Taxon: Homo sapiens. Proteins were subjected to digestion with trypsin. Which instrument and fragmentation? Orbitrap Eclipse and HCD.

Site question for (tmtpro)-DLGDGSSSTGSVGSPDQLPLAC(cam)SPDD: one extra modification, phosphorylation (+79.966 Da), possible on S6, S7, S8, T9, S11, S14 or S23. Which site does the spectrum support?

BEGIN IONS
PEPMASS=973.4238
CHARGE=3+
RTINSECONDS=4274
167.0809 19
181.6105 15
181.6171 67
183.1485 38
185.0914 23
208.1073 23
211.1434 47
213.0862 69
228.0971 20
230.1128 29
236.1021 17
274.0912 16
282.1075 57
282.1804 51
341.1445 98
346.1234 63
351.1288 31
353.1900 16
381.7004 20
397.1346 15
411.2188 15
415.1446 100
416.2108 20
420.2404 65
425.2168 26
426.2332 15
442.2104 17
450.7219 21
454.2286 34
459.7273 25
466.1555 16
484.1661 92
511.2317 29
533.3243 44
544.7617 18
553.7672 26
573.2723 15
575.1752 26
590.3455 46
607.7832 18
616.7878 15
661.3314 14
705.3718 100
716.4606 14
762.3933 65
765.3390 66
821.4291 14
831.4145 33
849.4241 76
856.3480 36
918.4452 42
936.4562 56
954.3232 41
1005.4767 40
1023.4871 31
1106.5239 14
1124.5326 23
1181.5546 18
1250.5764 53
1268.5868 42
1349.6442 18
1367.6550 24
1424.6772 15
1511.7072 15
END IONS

The site of modification is S23; the peptide is (tmtpro)-DLGDGSSSTGSVGSPDQLPLAC(cam)S(ph)PDD. The modification must be on S23, not on S14, to fit y(8) at 954.3232 and b(14) at 1511.7072. It is S23, and not S11, that fits y(8) at 954.3232, b(11) at 1268.5868 and b(12) at 1367.6550. S23 fits y(8) at 954.3232, b(11) at 1268.5868 and b(12) at 1367.6550; the alternative, T9, fails to.

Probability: 0.99
Ions assigned: {"int(SP-H2O)": 167.0809, "int(LP-CO)": 183.1485, "int(SP)": 185.0914, "int(LP)": 211.1434, "int(PD)": 213.0862, "int(PLA)": 282.1804, "int(PDQ)": 341.1445, "y(3)": 346.1234, "y(4)-H3PO4": 415.1446, "b(1)": 420.2404, "int(PLAC(cam))": 442.2104, "int(PDQL)": 454.2286, "b(2)": 533.3243, "y(5)-H3PO4": 575.1752, "b(3)": 590.3455, "b(4)": 705.3718, "b(5)": 762.3933, "a(6)": 821.4291, "b(6)-H2O": 831.4145, "b(6)": 849.4241, "y(8)-H3PO4": 856.3480, "b(7)-H2O": 918.4452, "b(7)": 936.4562, "y(8)": 954.3232, "b(8)-H2O": 1005.4767, "b(8)": 1023.4871, "b(9)-H2O": 1106.5239, "b(9)": 1124.5326, "b(10)": 1181.5546, "b(11)-H2O": 1250.5764, "b(11)": 1268.5868, "b(12)-H2O": 1349.6442, "b(12)": 1367.6550, "b(13)": 1424.6772, "b(14)": 1511.7072}